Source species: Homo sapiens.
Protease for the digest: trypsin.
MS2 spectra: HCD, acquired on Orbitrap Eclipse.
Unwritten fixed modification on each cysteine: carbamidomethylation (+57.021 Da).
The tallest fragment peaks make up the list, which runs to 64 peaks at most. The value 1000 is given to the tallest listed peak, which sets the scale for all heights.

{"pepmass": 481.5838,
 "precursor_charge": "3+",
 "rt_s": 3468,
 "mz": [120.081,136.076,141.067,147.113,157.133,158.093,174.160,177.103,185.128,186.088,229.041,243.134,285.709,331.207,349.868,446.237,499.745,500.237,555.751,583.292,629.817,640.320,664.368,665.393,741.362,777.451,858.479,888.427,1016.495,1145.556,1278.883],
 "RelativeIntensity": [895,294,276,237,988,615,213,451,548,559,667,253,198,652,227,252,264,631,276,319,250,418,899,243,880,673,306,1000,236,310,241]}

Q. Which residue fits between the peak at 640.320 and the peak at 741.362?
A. Measured gap 101.042 versus residue mass 101.048: a match to threonine (T).

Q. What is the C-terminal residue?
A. R, that is, arginine.

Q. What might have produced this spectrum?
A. LALEQFTGHDGVR (confidence 99%)

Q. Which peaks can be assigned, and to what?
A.
mz,ion
120.081,imm(F)
157.133,a2+
158.093,y1-NH3+
185.128,b2+
243.134,int LE
331.207,y3+
446.237,y4+
499.745,y9-H2O++
500.237,y9-NH3++
583.292,y5+
629.817,y11++
640.320,y6+
741.362,y7+
888.427,y8+
1016.495,y9+

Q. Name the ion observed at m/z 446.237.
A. The m/z 446.237 peak is y4+, meaning the last 4 residues (DGVR), charge 1+.

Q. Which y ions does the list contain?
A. y3, y4, y5, y6, y7, y8, y9 and y11.

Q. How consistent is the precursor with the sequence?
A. Using the theoretical m/z of 481.5844, one obtains an error of -1.3 ppm.

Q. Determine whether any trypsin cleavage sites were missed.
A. None.